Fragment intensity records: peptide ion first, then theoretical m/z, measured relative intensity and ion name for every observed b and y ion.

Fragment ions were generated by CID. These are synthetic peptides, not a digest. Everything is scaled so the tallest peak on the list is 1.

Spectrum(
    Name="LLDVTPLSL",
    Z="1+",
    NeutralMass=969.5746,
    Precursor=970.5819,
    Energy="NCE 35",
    mzs=np.array([342.202,429.271,530.318,542.318,629.387,639.371,744.414,752.455,839.487,857.498]),
    intensities=np.array([0.02,1.00,0.31,0.24,0.04,0.12,0.06,0.40,0.70,0.02]),
    annotation=["b3","y4","y5","b5","y6","b6","y7","b7","b8","y8"]
)

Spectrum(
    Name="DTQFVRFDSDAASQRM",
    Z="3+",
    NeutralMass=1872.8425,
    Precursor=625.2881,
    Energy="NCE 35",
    mzs=np.array([217.082,261.129,296.647,306.159,332.166,345.140,374.193,389.679,433.195,434.218,447.727,490.709,492.209,505.241,521.250,548.757,564.243,591.277,592.287,606.270,642.294,663.324,677.307,691.828,720.823,747.378,765.362,778.351,784.852,829.391,862.903,865.383,879.915,894.447,1009.474,1096.506,1211.533,1282.570]),
    intensities=np.array([0.03,0.05,0.03,0.06,0.03,0.06,0.04,0.05,0.05,0.24,0.03,0.05,0.15,0.11,0.85,0.18,0.10,0.16,1.00,0.70,0.96,0.17,0.67,0.22,0.21,0.07,0.51,0.11,0.12,0.31,0.63,0.10,0.02,0.02,0.07,0.02,0.03,0.02]),
    annotation=["b2","y4²⁺","y5²⁺","y2","y6²⁺","b3","b6²⁺","y7²⁺","y8²⁺","y3","b7²⁺","y9²⁺","b4","b8²⁺","y4","b9²⁺","y10²⁺","b5","y5","b10²⁺","y11²⁺","y6","b12²⁺","y12²⁺","b13²⁺","b6","y13²⁺","y7","b14²⁺","y14²⁺","b15²⁺","y8","y15²⁺","b7","b8","b9","b10","b11"]
)

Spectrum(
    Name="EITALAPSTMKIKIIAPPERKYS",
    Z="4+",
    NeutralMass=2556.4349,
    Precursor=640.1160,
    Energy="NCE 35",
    mzs=np.array([243.134,397.208,438.732,474.251,528.303,530.793,587.335,599.340,621.357,626.037,653.708,677.387,715.082,738.761,772.443,779.405,876.457,980.058]),
    intensities=np.array([0.04,0.26,0.09,0.02,0.02,0.02,0.09,0.04,0.07,0.07,0.54,0.74,0.33,0.35,1.00,0.04,0.07,0.09]),
    annotation=["b2","y3","y7²⁺","y8²⁺","b5","y9²⁺","y10²⁺","b6","y16³⁺","b18³⁺","y17³⁺","y18³⁺","y19³⁺","y20³⁺","y21³⁺","y6","y7","y17²⁺"]
)

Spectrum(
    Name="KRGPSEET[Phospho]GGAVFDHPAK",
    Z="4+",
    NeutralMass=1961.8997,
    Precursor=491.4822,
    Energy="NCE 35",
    mzs=np.array([147.113,218.150,219.122,226.634,263.658,271.813,284.148,285.203,295.492,315.203,328.180,333.507,341.482,342.225,357.682,360.489,384.168,392.701,393.845,407.216,439.278,442.735,452.262,466.213,479.873,483.208,499.756,504.556,508.884,511.719,540.229,541.235,550.242,560.242,567.289,575.748,582.593,590.263,606.272,612.276,625.282,655.352,698.816,714.357,756.330,784.395,813.425,824.859,884.462]),
    intensities=np.array([0.03,0.03,0.02,0.14,0.04,0.01,0.05,0.04,0.01,0.30,0.09,0.02,0.01,0.01,0.24,0.03,0.14,0.16,0.04,0.19,0.03,0.13,0.18,0.03,0.24,0.41,0.17,0.03,0.04,0.03,0.22,0.30,0.17,0.03,0.33,1.00,0.07,0.06,0.23,0.18,0.23,0.06,0.06,0.51,0.29,0.02,0.09,0.06,0.02]),
    annotation=["y1","y2","b6³⁺","y4²⁺","b5²⁺","y7³⁺","y5²⁺","b2","y8³⁺","y3","b6²⁺","y10³⁺","b9³⁺","b3","y6²⁺","b10³⁺","b11³⁺","b7²⁺","y11³⁺","y7²⁺","b4","y8²⁺","y4","b13³⁺","y13³⁺","b8²⁺","y10²⁺","b14³⁺","y14³⁺","b9²⁺","b10²⁺","y15³⁺","b15³⁺","y16³⁺","y5","b11²⁺","b16³⁺","y11²⁺","b17³⁺","y17³⁺","b12²⁺","b6","b13²⁺","y6","b14²⁺","b7","y7","b15²⁺","y8"]
)